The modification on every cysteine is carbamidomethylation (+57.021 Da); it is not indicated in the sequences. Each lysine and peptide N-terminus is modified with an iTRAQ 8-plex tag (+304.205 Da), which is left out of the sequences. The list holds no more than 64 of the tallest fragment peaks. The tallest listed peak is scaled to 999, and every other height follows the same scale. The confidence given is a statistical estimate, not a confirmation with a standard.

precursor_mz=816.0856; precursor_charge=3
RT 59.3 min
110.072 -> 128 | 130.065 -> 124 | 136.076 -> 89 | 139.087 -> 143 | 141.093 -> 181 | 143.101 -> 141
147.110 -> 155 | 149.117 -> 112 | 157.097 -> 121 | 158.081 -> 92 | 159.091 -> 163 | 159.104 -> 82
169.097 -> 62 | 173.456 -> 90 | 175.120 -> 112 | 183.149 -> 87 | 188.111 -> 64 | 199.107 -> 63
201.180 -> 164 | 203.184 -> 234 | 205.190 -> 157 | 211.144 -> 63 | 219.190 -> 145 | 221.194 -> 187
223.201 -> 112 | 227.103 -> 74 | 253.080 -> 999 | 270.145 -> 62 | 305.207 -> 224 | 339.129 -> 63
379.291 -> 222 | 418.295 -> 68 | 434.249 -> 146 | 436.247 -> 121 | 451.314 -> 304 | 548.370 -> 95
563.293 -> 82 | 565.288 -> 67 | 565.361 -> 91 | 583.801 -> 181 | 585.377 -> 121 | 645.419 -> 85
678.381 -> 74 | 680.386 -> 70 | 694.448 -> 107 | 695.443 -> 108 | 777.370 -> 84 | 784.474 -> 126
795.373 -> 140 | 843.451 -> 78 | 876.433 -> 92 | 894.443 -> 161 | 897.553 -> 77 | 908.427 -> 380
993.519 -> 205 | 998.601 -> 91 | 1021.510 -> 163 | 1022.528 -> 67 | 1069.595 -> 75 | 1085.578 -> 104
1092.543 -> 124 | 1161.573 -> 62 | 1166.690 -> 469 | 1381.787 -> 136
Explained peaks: immonium Y = 136.076, immonium W = 159.091, b1 = 434.249, y1 = 451.314, b2 = 563.293, y3 = 565.361, y8^2+ = 583.801, y4 = 680.386, b4-H2O = 777.370, b4 = 795.373, y5 = 843.451, b5-H2O = 876.433, b5 = 894.443, b6 = 993.519, b7-H2O = 1161.573
First choice: EEMTVVWTPPEYDGGK
Estimated confidence: 0.99
PTMs: only the fixed ones
Molecular formula: C96[13C]14H168N24[15N]2O34S
Theoretical neutral mass: 2445.2347 Da
Mass error: +0.1 ppm
Explained intensity: 21%
Backbone bonds with an ion: 10 of 15
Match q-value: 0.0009
Precursor neutral mass: 2445.235 Da

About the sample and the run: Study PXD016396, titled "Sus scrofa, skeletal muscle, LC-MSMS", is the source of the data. Material from Sus scrofa domesticus was analysed. Muscle lysed in SDS/urea buffer with PMSF, reduced with TCEP, alkylated with iodoacetamide, trypsin digested, iTRAQ 8-plex labelled, pooled and fractionated; nano-LC-MS/MS on an Orbitrap instrument. Sample conditions: run type: fraction series; strain: Duroc x Landrace x Large White crossbred; material: longissimus dorsi skeletal muscle; multiplexed diets: control (1.31% lysine), lysine deficiency (0.83% lysine), lysine rescue, pooled reference; fraction: 10. Digestion enzyme: trypsin. Acquisition: HCD on Orbitrap Fusion.